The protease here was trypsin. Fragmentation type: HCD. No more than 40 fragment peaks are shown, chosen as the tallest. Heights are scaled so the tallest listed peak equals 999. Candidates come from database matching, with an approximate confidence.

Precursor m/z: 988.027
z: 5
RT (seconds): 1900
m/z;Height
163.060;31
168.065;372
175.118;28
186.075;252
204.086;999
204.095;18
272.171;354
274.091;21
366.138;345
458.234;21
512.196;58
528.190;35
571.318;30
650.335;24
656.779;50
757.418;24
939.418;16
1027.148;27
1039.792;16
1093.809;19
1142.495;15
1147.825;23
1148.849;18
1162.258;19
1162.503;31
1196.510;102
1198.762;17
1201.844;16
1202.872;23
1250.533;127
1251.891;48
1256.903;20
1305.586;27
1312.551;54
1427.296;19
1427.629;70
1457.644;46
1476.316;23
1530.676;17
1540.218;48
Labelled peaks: no ion series assigned
Plausible peptides: no reliable match
Neutral mass: 4935.099 Da